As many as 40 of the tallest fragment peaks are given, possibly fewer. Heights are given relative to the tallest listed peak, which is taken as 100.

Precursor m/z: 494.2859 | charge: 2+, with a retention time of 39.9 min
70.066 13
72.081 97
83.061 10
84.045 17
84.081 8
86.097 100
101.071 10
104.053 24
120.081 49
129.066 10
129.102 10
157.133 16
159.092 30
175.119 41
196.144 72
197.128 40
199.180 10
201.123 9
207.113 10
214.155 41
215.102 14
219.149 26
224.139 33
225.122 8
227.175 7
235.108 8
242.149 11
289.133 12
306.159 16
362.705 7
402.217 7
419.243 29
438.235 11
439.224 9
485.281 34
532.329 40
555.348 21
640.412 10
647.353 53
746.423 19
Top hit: QLVDILMR (prob. 95%)
PTMs: none | Chemical formula: C43H78N12O12S | Precursor mass error: -1.1 ppm | Cleavages seen: 6 of 7 | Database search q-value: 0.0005
Ions assigned: 86.10 imm. L/I, 72.08 imm. V, 647.35 y5, 214.16 a2, 175.12 y1, 532.33 y4, 485.28 parent-H2O 2+, 224.14 b2-H2O, 419.24 y3, 104.05 imm. M, 746.42 y6, 84.05 imm. Q-NH3, 306.16 y2, 215.10 VD internal, 289.13 y2-NH3, 438.24 b4-H2O, 242.15 b2, 199.18 IL-CO internal, 101.07 a1, 225.12 b2-NH3, 402.22 y3-NH3, 227.18 IL internal

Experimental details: The digestion used trypsin. Tandem mass spectra were obtained on Q Exactive.